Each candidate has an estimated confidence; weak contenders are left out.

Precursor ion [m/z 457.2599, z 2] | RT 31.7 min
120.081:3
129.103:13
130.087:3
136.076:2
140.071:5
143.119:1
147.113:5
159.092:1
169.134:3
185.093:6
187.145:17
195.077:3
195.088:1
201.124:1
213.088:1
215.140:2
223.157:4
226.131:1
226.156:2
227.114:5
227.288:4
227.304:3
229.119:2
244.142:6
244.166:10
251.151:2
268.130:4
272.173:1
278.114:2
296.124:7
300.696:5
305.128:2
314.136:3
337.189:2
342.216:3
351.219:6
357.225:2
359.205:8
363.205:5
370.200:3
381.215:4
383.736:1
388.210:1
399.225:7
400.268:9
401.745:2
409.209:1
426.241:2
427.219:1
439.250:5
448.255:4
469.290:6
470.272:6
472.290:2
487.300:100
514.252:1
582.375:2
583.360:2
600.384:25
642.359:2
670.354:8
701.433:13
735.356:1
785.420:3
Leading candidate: [Gln->pyro-Glu]-QTTISRPK 99%
Modified residues: cyclisation to pyroglutamate on the N-terminus
Molecular formula: C39H68N12O13
Mass error: +2.6 ppm
Intensity explained: 78%
Backbone bonds with an ion: 7 of 7
Neutral mass: 912.505 Da
Labelled peaks: 129.103 y1-H2O | 130.087 y1-NH3 | 147.113 y1 | 185.093 a2 | 187.145 internal TI-CO | 195.077 b2-H2O | 201.124 internal IS | 213.088 b2 | 215.140 internal TI | 226.131 internal SR-H2O | 226.156 y2-H2O | 244.142 internal SR | 244.166 y2 | 296.124 b3-H2O | 300.696 y5 2+ | 314.136 b3 | 342.216 y6-H2O 2+ | 351.219 y6 2+ | 357.225 internal ISR | 399.225 a4 | 400.268 y3 | 401.745 y7 2+ | 409.209 b4-H2O | 427.219 b4 | 448.255 precursor-H2O 2+ | 469.290 y4-H2O | 470.272 y4-NH3 | 487.300 y4 | 514.252 b5 | 582.375 y5-H2O | 583.360 y5-NH3 | 600.384 y5 | 642.359 a6 | 670.354 b6 | 701.433 y6

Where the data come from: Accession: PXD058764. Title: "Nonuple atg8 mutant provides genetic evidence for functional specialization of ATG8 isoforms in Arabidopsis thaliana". Origin (species): Arabidopsis thaliana. The peptides come from proteins digested with trypsin. MS/MS on Orbitrap Exploris 480, fragmentation by HCD.